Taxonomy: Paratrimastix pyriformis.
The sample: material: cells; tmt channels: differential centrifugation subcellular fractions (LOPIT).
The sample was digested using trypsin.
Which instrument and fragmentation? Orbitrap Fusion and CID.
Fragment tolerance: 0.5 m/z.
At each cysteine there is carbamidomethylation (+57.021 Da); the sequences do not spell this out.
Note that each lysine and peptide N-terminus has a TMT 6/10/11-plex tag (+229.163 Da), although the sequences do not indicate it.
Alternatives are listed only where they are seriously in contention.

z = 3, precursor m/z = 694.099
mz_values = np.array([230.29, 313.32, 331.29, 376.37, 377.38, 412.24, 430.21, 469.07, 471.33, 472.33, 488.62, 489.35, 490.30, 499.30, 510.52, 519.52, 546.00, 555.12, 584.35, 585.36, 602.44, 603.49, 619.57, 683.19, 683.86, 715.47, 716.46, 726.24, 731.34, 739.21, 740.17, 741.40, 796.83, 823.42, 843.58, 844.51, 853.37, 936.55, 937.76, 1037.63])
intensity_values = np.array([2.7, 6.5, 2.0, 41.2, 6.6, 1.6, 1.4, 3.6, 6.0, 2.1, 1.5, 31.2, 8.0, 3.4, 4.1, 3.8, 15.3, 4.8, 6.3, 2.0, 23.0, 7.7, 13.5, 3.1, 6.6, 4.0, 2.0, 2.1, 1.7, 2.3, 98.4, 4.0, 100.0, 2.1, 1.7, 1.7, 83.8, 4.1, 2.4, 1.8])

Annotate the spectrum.
mz,ion
376.37,y1+
489.35,y2+
602.44,y3+
715.47,y4+
843.58,y5+
331.29,b1+
499.30,b3+
823.42,b6+
936.55,b7+
1037.63,b8+
519.52,b8++
619.57,b10++
740.17,b12++
796.83,b13++
853.37,b14++
584.35,y3-H2O+
546.00,b9-H2O++
377.38,y1+ isotope
490.30,y2+ isotope
585.36,y3-H2O+ isotope
603.49,y3+ isotope
716.46,y4+ isotope

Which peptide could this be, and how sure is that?
TPAPVQITAEQILLK, 99%

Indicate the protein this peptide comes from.
Uncharacterized protein (PAPYR_11591, A0ABQ8U3E5), residues 15 to 29.

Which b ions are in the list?
b1, b3, b6, b7, b8, b10, b12, b13 and b14.

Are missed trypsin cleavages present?
Zero.

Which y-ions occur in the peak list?
y1, y2, y3, y4 and y5.